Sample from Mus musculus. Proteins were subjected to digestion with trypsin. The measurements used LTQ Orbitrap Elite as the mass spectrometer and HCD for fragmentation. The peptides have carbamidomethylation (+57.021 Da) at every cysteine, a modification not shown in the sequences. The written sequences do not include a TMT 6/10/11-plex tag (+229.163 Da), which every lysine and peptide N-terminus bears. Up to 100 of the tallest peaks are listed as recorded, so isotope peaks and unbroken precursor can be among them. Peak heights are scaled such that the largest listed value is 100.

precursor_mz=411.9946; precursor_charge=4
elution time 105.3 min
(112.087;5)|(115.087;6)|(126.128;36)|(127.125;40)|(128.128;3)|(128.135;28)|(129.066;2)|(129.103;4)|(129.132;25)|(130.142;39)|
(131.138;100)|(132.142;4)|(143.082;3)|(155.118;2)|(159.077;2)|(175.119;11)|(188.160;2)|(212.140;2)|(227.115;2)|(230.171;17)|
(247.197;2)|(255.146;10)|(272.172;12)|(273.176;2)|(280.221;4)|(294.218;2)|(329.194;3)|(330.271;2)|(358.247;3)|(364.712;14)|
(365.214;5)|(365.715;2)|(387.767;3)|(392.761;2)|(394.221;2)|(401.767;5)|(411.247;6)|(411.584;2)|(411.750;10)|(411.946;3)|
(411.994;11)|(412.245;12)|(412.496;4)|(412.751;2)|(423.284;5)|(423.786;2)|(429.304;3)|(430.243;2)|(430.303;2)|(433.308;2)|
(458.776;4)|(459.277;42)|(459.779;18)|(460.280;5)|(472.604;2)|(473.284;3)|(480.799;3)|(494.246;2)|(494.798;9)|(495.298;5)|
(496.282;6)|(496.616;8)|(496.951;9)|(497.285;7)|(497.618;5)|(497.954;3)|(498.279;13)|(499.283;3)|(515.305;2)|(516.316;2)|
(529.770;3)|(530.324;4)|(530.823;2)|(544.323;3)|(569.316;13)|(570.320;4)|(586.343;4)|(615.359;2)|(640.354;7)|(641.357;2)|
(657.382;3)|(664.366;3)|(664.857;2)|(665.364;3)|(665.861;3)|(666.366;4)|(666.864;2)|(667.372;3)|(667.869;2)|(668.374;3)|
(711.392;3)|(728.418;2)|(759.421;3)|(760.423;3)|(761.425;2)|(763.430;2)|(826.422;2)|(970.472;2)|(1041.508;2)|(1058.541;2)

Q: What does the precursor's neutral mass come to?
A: The m/z less the proton mass (1.00728), all multiplied by 4, is 1643.949 Da.

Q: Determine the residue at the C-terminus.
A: R, arginine.

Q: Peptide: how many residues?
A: Number of residues: 12.

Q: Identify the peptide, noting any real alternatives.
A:
1) KAGSDAAASRPR [firm, 99%]

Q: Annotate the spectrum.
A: 131.138 [reporter ion], 459.277 [b5 2+], 127.125 [reporter ion], 130.142 [reporter ion], 126.128 [reporter ion], 128.135 [reporter ion], 129.132 [reporter ion], 459.779 [b5 2+ isotope], 230.171 [tag ion], 364.712 [y7 2+], 569.316 [y5-NH3], 498.279 [y4-NH3], 412.245 [precursor 4+ isotope], 272.172 [y2], 411.994 [precursor 4+], 175.119 [y1], 255.146 [y2-NH3], 494.798 [b6 2+], 640.354 [y6-NH3], 115.087 [AA-CO internal], 365.214 [y7 2+ isotope], 495.298 [b6 2+ isotope], 401.767 [b4 2+], 112.087 [Imm-R-NH3], 460.280 [b5 2+ 2nd isotope], 132.142 [reporter ion isotope], 570.320 [y5-NH3 isotope], 412.496 [precursor 4+ 2nd isotope], 586.343 [y5], 143.082 [AA internal], 529.770 [y11 2+], 657.382 [y6], 358.247 [b3 2+], 711.392 [y7-NH3], 128.128 [reporter ion], 329.194 [y6 2+], 499.283 [y4-NH3 isotope], 412.751 [precursor 4+ 3rd isotope], 1041.508 [y11-NH3], 641.357 [y6-NH3 isotope], 515.305 [y4], 728.418 [y7], 392.761 [b4-H2O 2+], 1058.541 [y11], 159.077 [AS internal], 273.176 [y2 isotope], 129.066 [AG internal], 294.218 [b1 2+], 970.472 [y10-NH3], 365.715 [y7 2+ 2nd isotope], 826.422 [y8-NH3]